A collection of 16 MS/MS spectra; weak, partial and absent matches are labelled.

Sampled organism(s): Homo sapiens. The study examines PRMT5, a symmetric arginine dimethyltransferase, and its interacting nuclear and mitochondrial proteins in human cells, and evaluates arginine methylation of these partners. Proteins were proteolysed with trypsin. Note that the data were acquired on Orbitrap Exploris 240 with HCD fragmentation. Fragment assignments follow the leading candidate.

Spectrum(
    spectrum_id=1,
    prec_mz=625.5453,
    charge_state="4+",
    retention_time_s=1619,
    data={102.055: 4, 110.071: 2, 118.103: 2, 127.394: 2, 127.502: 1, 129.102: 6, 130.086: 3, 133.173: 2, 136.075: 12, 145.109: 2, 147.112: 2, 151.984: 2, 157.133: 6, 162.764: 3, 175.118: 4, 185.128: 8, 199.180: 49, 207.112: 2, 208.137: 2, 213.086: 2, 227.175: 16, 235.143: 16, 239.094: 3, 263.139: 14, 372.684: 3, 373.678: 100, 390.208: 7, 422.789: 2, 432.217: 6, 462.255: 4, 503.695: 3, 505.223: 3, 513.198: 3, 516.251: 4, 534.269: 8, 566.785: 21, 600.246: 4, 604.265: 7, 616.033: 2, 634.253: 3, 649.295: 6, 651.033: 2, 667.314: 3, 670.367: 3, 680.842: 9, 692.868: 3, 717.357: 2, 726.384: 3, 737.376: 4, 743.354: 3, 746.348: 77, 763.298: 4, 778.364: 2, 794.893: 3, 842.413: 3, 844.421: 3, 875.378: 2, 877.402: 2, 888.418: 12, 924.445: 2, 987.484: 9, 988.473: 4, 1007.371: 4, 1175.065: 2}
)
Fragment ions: none
Call: not identified

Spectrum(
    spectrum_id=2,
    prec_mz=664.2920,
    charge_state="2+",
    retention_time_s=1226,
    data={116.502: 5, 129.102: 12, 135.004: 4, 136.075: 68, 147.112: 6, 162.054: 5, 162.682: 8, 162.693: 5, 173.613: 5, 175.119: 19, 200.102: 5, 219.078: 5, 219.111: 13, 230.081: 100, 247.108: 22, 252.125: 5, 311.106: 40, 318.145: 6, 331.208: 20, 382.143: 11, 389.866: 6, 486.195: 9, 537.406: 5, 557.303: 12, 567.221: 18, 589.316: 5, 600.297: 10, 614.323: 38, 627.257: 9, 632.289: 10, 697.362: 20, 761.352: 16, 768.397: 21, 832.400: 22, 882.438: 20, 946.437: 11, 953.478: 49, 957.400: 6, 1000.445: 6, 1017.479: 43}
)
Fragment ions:
136.075	Y immonium
175.119	y1
247.108	b2-CH4SO
311.106	b2
318.145	y5-NH3^2+
382.143	b3
632.289	precursor-CH4SO^2+
946.437	y7
1000.445	y8-NH3
1017.479	y8
Call: YM[+15.9949]AFFEFNSR
ID confidence: low
Other candidates: none

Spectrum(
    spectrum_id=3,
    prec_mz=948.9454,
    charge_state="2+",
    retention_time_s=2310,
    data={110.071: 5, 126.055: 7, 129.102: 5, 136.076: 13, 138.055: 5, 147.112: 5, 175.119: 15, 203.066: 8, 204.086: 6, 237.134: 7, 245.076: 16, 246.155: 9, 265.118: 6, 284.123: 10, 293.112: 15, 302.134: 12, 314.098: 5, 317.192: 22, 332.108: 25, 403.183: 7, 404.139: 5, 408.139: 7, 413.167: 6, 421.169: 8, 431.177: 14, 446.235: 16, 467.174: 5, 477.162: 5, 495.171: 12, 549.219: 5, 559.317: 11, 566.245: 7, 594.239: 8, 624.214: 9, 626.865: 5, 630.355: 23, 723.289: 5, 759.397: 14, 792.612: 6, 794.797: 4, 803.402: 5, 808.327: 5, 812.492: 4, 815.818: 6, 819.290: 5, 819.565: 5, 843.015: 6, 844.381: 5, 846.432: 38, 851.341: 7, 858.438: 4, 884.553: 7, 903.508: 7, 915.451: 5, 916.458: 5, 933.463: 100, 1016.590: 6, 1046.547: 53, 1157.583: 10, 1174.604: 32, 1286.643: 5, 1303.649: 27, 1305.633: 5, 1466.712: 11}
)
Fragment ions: none
Call: no confident match

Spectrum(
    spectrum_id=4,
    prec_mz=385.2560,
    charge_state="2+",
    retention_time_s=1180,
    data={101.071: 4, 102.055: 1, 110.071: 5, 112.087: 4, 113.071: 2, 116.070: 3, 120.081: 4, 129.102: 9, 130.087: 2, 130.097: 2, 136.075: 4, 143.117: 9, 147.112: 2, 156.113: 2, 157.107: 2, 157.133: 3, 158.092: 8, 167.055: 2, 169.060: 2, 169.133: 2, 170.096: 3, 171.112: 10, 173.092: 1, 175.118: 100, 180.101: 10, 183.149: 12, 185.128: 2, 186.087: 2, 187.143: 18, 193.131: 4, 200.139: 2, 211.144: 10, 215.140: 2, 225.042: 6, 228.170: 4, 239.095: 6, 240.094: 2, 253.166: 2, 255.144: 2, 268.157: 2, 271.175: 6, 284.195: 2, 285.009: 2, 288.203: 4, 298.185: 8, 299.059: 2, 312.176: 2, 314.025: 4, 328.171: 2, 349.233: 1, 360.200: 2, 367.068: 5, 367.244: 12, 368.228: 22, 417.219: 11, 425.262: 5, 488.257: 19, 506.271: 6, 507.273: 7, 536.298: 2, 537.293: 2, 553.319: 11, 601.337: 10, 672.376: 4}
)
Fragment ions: none
Call: unknown

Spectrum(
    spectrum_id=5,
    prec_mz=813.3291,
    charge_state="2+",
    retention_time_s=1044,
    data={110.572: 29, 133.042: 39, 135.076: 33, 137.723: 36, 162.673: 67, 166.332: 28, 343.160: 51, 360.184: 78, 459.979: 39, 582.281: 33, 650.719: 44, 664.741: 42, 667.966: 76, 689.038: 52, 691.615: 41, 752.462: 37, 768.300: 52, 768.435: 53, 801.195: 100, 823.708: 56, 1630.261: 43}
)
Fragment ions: none
Call: no reliable match

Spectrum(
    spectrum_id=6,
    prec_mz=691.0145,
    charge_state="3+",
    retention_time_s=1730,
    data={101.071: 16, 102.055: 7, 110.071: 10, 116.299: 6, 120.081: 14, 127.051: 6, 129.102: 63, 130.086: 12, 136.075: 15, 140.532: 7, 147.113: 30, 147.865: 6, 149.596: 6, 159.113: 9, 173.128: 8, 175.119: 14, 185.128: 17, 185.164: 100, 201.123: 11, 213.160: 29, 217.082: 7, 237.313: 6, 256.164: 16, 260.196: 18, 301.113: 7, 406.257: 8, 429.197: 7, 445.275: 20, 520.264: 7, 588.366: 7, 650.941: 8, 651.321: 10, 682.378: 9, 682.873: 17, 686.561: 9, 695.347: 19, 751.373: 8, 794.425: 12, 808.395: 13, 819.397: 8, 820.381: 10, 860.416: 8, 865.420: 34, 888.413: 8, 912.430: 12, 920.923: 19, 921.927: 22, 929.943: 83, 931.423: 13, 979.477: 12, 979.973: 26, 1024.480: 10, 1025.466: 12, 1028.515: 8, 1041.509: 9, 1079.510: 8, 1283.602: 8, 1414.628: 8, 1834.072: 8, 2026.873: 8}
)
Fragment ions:
101.071	Q immonium
102.055	E immonium
129.102	y1-H2O
130.086	y1-NH3
147.113	y1
185.164	a2
213.160	b2
260.196	y2
301.113	int ENG
445.275	y4
808.395	y14^2+
865.420	y15^2+
929.943	y16^2+
979.477	y17^2+
979.973	y17^2+ isotope
Call: IVENGQERVEVEEDGQLK
ID confidence: fairly high
Other candidates: none

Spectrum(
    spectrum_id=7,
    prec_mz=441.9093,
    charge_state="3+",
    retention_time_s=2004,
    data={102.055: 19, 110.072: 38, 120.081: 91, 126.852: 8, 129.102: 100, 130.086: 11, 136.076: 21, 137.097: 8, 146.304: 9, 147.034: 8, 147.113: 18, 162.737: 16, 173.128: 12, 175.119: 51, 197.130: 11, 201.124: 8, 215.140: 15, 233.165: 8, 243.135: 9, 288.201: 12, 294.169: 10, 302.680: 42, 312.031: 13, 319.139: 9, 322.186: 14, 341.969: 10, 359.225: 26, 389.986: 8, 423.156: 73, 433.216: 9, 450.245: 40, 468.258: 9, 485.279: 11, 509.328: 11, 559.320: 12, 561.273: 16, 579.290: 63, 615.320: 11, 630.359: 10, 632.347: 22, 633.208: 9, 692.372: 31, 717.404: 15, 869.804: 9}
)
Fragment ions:
102.055	E immonium
120.081	F immonium
175.119	y1
322.186	y2
433.216	y3-NH3
450.245	y3
468.258	b4-NH3
485.279	b4
561.273	y4-H2O
579.290	y4
615.320	b5-NH3
632.347	b5
692.372	y5
Call: KREAFLEQFR
ID confidence: high
Other candidates: none

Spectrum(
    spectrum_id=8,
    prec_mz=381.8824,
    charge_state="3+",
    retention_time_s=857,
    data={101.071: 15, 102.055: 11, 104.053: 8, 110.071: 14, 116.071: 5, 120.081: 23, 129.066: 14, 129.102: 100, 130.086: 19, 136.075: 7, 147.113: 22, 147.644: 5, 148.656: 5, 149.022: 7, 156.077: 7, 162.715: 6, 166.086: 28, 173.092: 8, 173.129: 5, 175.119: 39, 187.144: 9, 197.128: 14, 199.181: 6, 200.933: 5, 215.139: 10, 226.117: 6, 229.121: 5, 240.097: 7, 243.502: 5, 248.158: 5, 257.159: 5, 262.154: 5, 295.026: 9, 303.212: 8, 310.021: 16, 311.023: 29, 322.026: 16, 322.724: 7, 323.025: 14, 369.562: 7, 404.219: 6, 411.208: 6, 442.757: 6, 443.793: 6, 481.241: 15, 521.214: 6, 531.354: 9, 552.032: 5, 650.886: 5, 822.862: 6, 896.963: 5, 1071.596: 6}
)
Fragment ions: none
Call: no confident match

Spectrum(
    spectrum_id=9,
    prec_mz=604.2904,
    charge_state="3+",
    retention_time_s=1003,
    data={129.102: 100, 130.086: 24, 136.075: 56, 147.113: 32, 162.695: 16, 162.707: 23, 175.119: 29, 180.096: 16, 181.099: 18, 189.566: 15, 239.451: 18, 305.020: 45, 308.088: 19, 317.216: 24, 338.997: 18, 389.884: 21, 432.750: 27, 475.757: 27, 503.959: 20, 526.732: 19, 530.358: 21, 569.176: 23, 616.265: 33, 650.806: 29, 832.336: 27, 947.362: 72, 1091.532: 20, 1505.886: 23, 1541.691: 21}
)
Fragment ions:
129.102	y1-H2O
130.086	y1-NH3
136.075	Y immonium
147.113	y1
317.216	y3
432.750	y8^2+
616.265	b5
832.336	b7
947.362	b8
Call: RSNEETDDYGKAQVAK
ID confidence: fairly high
Other candidates: none

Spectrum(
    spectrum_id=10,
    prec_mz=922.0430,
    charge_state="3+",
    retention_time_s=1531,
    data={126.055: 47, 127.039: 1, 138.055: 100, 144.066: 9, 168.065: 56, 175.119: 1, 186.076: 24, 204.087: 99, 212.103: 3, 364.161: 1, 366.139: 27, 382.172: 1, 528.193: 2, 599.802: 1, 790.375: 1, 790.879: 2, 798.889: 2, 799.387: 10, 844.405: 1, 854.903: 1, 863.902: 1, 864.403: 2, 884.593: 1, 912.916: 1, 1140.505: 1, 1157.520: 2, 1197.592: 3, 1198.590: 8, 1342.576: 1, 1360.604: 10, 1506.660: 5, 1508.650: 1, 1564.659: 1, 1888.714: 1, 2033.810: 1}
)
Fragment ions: none
Call: not identified

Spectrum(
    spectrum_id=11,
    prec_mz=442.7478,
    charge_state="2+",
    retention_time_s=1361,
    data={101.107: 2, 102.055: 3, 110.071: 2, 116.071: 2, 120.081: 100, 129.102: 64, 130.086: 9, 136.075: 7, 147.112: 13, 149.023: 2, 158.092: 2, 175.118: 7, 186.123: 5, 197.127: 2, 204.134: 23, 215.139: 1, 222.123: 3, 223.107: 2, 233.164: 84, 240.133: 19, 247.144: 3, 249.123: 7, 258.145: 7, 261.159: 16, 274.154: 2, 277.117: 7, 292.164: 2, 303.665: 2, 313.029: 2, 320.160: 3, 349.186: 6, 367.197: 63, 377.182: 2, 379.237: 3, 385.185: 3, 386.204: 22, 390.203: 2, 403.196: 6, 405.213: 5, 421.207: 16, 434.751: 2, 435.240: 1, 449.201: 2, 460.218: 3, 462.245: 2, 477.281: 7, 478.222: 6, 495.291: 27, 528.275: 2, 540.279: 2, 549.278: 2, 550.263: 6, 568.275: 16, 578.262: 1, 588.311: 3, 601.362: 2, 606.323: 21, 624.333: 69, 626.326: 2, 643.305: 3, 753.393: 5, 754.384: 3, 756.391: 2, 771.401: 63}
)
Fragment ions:
101.107	K immonium
102.055	E immonium
120.081	F immonium
129.102	y1-H2O
130.086	y1-NH3
136.075	Y immonium
147.112	y1
186.123	y2-H2O
204.134	y2
233.164	a2
240.133	int EK-H2O
249.123	int FE-CO
258.145	int EK
261.159	b2
277.117	int FE
292.164	int KY
303.665	y5-H2O^2+
349.186	y3-H2O
367.197	y3
386.204	y6^2+
390.203	b3
403.196	int EKY-H2O
405.213	int FEK
421.207	int EKY
477.281	y4-H2O
495.291	y4
568.275	int FEKY
606.323	y5-H2O
624.333	y5
753.393	y6-H2O
771.401	y6
Call: LFEKYGK
ID confidence: high
Other candidates: none

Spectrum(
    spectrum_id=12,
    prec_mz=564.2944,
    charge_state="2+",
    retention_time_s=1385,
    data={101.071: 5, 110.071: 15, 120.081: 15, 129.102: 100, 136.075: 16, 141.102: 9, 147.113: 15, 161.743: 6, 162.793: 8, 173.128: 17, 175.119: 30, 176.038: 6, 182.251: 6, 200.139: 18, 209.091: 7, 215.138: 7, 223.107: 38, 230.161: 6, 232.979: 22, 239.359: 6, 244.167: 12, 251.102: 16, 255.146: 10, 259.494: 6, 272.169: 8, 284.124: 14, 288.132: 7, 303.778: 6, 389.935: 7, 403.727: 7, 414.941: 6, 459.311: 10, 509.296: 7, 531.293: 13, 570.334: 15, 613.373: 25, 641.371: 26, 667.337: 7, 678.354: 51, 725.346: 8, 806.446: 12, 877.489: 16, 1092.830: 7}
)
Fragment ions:
120.081	F immonium
136.075	Y immonium
175.119	y1
223.107	a2
251.102	b2
255.146	y2-NH3
272.169	y2
403.727	y7^2+
531.293	y5
678.354	y6
806.446	y7
877.489	y8
Call: SYAKFSATPR
ID confidence: fairly high
Other candidates: none

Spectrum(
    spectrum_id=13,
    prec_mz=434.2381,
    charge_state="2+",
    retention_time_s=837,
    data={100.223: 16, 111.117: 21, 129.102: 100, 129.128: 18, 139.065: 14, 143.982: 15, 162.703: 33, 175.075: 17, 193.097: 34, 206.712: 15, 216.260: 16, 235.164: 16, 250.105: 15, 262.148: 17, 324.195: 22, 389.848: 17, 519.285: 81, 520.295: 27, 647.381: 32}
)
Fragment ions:
262.148	y2
519.285	y4
Call: KGYEKSR
ID confidence: very low
Other candidates: none

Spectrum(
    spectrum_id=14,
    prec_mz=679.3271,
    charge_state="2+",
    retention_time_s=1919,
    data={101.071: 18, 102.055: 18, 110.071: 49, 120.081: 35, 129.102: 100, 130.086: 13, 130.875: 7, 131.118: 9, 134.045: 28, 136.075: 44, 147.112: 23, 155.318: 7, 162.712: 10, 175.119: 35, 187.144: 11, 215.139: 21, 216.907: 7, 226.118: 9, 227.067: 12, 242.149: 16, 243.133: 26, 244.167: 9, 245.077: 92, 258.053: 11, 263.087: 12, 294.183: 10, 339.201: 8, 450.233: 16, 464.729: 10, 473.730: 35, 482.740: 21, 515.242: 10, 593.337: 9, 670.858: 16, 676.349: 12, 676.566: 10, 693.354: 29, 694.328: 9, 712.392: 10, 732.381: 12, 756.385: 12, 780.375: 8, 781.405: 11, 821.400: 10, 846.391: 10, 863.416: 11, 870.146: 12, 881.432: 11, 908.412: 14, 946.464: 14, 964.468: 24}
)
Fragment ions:
101.071	Q immonium
102.055	E immonium
134.045	y1
245.077	y2-H2O
263.087	y2
294.183	a3
339.201	int PIQ
450.233	b4
482.740	b9-H2O^2+
693.354	b6
780.375	b7
863.416	b8-H2O
881.432	b8
908.412	y8
964.468	b9-H2O
Call: [-17.0265]-QPIQKDSTTLED
ID confidence: fairly high
Other candidates: none

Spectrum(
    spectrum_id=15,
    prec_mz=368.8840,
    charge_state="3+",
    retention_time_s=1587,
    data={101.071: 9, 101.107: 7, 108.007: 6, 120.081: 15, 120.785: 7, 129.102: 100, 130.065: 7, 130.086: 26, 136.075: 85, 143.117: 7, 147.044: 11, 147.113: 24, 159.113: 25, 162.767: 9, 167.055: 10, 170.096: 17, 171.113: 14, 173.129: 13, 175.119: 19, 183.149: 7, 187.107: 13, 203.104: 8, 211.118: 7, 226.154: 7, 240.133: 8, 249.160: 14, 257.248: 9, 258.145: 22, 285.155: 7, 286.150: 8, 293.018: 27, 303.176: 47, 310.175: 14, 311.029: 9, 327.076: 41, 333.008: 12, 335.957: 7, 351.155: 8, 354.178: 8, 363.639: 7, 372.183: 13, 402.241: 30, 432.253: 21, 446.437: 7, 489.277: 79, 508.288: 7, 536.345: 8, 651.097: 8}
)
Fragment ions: none
Call: no peptide assigned

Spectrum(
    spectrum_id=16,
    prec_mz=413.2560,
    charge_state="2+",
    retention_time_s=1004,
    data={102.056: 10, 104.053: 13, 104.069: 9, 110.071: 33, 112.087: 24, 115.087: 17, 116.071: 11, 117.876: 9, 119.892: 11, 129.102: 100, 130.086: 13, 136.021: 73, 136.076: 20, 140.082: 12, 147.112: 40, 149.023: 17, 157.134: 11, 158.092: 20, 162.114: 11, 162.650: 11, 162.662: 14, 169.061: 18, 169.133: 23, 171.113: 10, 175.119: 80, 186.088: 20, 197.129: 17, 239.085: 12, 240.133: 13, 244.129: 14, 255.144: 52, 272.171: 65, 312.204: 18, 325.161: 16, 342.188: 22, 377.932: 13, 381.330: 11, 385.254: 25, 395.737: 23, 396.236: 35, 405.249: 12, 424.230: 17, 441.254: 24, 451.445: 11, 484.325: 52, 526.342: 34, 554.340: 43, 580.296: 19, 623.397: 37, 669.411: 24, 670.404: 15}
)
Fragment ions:
112.087	R-NH3 immonium
158.092	a2
169.061	b2-NH3
175.119	y1
186.088	b2
255.144	y2-NH3
272.171	y2
312.204	y5-NH3^2+
325.161	b3-NH3
342.188	b3
385.254	y3
424.230	b4-NH3
441.254	b4
484.325	y4
526.342	a5
554.340	b5
623.397	y5-NH3
Call: GQRVIPR
ID confidence: fairly high
Other candidates: none